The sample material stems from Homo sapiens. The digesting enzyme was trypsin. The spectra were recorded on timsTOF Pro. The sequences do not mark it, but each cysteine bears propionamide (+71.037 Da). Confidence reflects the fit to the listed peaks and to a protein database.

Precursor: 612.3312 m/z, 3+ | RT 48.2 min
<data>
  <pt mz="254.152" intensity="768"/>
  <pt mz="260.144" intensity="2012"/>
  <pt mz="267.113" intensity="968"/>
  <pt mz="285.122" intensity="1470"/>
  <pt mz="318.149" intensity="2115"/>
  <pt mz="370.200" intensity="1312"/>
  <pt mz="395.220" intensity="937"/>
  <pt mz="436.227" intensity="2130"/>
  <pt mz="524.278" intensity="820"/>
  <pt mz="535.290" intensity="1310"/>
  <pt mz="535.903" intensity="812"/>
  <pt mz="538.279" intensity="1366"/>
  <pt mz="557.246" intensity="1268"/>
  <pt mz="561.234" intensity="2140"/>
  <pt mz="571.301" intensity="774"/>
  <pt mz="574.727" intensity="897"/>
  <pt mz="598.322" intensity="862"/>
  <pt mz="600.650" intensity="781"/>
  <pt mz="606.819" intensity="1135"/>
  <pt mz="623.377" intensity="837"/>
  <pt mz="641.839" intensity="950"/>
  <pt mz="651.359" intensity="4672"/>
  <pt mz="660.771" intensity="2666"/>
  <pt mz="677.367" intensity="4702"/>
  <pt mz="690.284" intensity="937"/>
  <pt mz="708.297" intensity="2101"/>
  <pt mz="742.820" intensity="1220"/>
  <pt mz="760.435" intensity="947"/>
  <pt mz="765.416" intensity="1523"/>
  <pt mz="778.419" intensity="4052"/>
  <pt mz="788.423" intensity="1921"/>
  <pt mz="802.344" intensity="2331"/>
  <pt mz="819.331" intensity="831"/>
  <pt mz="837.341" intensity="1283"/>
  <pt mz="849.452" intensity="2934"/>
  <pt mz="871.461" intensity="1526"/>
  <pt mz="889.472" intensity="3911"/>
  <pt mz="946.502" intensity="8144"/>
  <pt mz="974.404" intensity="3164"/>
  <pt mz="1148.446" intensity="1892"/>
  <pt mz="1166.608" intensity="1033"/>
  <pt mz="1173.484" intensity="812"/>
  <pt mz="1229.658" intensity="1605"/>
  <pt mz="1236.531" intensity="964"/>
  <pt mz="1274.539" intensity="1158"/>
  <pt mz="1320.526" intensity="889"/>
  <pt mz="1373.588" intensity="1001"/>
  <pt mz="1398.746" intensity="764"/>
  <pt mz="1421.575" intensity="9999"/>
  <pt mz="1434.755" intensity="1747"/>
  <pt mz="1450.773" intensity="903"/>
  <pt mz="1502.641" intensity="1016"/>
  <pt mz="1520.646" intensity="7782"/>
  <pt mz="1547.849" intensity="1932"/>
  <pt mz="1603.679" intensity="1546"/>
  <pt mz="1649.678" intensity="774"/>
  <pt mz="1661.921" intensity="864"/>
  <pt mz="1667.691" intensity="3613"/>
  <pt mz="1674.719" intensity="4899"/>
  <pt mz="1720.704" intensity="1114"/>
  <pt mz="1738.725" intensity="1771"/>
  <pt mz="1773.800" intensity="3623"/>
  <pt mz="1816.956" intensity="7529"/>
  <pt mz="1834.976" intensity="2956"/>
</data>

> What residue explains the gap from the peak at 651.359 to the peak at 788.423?
The gap comes to 137.064. The residue that fits is histidine (H), residue mass 137.059.

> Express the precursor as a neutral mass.
From (m/z − 1.00728) × 3 we get 1833.972 Da.

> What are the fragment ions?
436.227: y4 | 535.290: y5 | 677.367: y7 | 778.419: y8 | 849.452: y9 | 946.502: y10 | 524.278: y11(2+) | 1434.755: y14 | 1547.849: y15 | 538.279: b4 | 651.359: b5 | 788.423: b6 | 889.472: b7 | 1229.658: b11 | 1166.608: y12-H2O | 765.416: y15-H2O(2+) | 871.461: b7-H2O | 641.839: b12-H2O(2+) | 260.144: a2 | 760.435: a6 | 1834.976: precursor

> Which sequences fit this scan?
CIIHLHTPATAAVSAMK (prob. 99%)

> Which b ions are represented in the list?
b4, b5, b6, b7 and b11.

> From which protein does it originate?
Beta-adducin (ADD2, P35612), residues 224 to 240.